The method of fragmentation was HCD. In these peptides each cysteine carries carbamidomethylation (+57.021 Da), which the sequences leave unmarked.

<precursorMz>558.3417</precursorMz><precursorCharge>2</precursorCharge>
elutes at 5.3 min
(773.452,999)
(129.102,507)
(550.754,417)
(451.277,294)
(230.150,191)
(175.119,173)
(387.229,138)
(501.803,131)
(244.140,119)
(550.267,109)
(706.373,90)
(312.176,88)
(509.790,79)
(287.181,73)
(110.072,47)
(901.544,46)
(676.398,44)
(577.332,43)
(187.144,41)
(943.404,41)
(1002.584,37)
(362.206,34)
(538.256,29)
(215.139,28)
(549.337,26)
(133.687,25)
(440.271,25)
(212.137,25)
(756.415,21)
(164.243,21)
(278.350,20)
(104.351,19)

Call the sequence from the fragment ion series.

The precursor sits at m/z 558.3417 with charge 2+, so the neutral mass is 1114.669 Da.

Beginning at water plus a proton (19.018), read the y ions from the C-terminus:
y1 175.119: +156.101 = R
y2 312.176: +137.057 = H
y3 440.271: +128.095 = K
y4 577.332: +137.061 = H
y5 676.398: +99.066 = V
y6 773.452: +97.054 = P
y7 901.544: +128.092 = K
y8 1002.584: +101.040 = T
Mass difference, last y ion to MH+: 113.09 = L/I

Matched peptide: ITKPVHKHR. Calculated mass: 1114.672 Da. The steps do not tell L from I, so the letters chosen there are not shown by the ladders.

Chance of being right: 99%
Assigned peaks: 175.12 = y1; 312.18 = y2; 440.27 = y3; 577.33 = y4; 676.40 = y5; 773.45 = y6; 387.23 = y6^2+; 901.54 = y7; 451.28 = y7^2+; 1002.58 = y8; 501.80 = y8^2+; 215.14 = b2; 187.14 = a2; 549.34 = precursor-18^2+; 212.14 = int. TK-18; 230.15 = int. TK; 110.07 = immonium H